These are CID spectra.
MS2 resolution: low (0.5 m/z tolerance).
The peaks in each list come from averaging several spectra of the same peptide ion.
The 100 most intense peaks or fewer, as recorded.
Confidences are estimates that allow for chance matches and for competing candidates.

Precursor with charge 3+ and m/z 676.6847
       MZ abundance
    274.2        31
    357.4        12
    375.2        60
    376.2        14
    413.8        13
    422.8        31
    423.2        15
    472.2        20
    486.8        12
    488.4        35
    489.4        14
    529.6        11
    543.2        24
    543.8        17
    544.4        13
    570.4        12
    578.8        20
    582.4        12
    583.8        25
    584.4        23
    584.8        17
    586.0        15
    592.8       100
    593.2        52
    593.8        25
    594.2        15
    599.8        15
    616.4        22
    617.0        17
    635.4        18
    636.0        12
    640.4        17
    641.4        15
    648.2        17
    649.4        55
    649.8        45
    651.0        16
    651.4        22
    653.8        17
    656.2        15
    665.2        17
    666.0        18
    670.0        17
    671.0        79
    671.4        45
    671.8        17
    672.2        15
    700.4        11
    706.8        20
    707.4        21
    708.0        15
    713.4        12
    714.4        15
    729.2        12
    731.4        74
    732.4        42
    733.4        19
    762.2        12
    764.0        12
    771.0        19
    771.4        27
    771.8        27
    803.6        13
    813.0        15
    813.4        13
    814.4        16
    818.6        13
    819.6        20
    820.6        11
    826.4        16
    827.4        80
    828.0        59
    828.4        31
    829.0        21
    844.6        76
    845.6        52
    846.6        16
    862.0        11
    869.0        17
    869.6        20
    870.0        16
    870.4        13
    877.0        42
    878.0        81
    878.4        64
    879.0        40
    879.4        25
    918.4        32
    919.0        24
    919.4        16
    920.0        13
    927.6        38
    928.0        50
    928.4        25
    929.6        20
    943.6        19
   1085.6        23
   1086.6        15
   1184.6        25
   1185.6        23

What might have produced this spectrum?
{"LVDHVYDDQVIDQLTVR": "near certain"}

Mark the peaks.
274.2 = y2, 375.2 = y3, 376.2 = y3 M+1, 422.8 = y7(2+), 472.2 = y8(2+), 488.4 = y4, 489.4 = y4 M+1, 543.2 = b9(2+), 592.8 = b10(2+), 616.4 = y5, 649.4 = b11(2+), 651.4 = y11(2+), 671.0 = p-18(3+), 706.8 = b12(2+), 713.4 = y6-18, 714.4 = y6-17, 731.4 = y6, 732.4 = y6 M+1, 771.0 = b13(2+), 814.4 = a7, 827.4 = b14(2+), 844.6 = y7, 845.6 = y7 M+1, 878.0 = b15(2+), 927.6 = b16(2+), 943.6 = y8, 1085.6 = b9, 1086.6 = b9 M+1, 1184.6 = b10, 1185.6 = b10 M+1

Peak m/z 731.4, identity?
m/z 731.4 is assigned as y6, that is, the last 6 residues (DQLTVR), charge 1+.

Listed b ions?
b9, b10, b11, b12, b13, b14, b15 and b16.